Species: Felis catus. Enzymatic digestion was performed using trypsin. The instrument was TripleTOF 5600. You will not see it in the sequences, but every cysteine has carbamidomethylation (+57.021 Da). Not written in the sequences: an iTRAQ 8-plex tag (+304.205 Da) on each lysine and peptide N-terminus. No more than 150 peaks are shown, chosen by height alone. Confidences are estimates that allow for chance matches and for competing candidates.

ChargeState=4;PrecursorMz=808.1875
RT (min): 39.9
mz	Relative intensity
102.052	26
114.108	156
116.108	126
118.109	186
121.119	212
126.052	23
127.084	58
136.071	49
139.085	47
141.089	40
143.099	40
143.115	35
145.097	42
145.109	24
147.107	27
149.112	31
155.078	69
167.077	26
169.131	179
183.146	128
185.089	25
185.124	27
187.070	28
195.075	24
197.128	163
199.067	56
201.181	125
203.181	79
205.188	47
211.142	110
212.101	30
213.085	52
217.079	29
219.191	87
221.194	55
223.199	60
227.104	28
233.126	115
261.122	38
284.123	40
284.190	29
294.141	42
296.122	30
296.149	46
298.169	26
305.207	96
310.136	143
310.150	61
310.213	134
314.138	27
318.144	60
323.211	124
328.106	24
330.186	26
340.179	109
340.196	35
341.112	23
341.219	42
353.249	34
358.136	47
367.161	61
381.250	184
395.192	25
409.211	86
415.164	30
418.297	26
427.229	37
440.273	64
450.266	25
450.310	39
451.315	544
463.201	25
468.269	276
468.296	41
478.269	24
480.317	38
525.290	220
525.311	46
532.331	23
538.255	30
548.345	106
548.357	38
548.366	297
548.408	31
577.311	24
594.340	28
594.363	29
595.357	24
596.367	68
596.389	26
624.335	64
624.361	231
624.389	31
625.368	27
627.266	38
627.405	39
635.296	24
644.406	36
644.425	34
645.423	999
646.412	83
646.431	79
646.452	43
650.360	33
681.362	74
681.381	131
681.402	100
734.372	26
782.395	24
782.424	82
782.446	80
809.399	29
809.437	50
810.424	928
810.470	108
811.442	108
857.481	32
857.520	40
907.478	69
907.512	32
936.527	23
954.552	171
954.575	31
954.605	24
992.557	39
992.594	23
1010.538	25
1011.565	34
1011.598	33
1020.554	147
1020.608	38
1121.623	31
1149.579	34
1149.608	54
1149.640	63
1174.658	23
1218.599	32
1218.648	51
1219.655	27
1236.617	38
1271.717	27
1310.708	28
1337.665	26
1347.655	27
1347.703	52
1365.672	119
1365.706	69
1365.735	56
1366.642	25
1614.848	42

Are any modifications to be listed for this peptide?
No.

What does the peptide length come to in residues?
The peptide is 25 residues long.

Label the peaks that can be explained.
y1: 451.315
y2: 548.366
y3: 645.423
y3++: 323.211
y5: 857.481
y6: 954.552
y7: 1011.565
b1: 468.269
b2: 525.290
b3: 624.361
b4: 681.381
b5: 810.424
b6: 907.478
b7: 1020.554
b8: 1149.608
b9: 1236.617
b10: 1365.672
y3-H2O: 627.405
y6-H2O: 936.527
y11-NH3++: 734.372
b9-H2O: 1218.648
b10-H2O: 1347.655
a1: 440.273
a3: 596.367
a5: 782.424
a7: 992.557
PV-CO internal: 169.131
PL-CO internal: 183.146
PD-CO internal: 185.089
GE internal: 187.070
PV internal: 197.128
PL internal: 211.142
NP internal: 212.101
PD internal: 213.085
ES internal: 217.079
PY-CO internal: 233.126
PY internal: 261.122
GEP internal: 284.123
PPD internal: 310.136
PYG internal: 318.144
GPPD internal: 367.161
PVLAV internal: 480.317
reporter: 114.108
reporter: 116.108
reporter: 118.109
reporter: 121.119
b3 iso1: 625.368
y3 iso1: 646.431
b9-H2O iso1: 1219.655

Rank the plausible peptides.
YGVGEPLESEPVLAVNPYGPPDPPK
Chance of being right: 99%
Runners-up: none